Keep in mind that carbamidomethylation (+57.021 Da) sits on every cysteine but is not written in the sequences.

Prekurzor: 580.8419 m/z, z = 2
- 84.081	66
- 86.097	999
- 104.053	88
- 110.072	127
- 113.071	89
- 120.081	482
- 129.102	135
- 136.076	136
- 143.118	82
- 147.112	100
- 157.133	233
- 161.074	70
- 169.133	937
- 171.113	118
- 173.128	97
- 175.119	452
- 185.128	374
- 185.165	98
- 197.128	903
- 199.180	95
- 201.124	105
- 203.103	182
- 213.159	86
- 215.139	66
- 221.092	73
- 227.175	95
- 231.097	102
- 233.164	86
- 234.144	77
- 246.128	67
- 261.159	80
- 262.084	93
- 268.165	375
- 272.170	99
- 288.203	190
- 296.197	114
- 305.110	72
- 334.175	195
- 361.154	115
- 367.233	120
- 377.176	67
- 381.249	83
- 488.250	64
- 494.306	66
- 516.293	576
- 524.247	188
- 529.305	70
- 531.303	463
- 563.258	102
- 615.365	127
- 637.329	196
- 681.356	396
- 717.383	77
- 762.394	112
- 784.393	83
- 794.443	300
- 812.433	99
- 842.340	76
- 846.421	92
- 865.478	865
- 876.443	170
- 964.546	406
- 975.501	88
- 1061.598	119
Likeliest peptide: VPVALTYELR (probable)
Theoretical neutral mass: 1159.6601 Da
Precursor error: +7.9 ppm
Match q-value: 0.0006
Organism: Psylliodes chrysocephalus
Precursor neutral mass: 1159.669 Da
Residues the ladder does not order: T6-E8
Matched peaks: 175.119 [y1] | 288.203 [y2] | 681.356 [y5] | 794.443 [y6] | 865.478 [y7] | 964.546 [y8] | 1061.598 [y9] | 531.303 [y9++] | 197.128 [b2] | 296.197 [b3] | 367.233 [b4] | 169.133 [a2] | 143.118 [internal VA-CO] | 157.133 [internal AL-CO] | 171.113 [internal VA] | 185.128 [internal AL] | 215.139 [internal LT] | 268.165 [internal PVA] | 381.249 [internal PVAL] | 86.097 [imm L/I] | 136.076 [imm Y]
Probable second peptide in the scan: TETMHQNLFLFSDR/3 at m/z 580.28, with 231.097 [b2] | 377.176 [y3] | 524.247 [y4] | 637.329 [y5] | 842.340 [b7]

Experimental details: This sample is of Psylliodes chrysocephalus origin. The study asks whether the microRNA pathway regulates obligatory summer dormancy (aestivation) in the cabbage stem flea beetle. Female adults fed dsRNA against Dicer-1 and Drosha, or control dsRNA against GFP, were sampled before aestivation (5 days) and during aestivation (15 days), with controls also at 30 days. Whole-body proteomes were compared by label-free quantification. Experimental condition: material: whole body, adult females (pool of 4). Digest: trypsin. Recorded with HCD fragmentation (instrument: Q Exactive).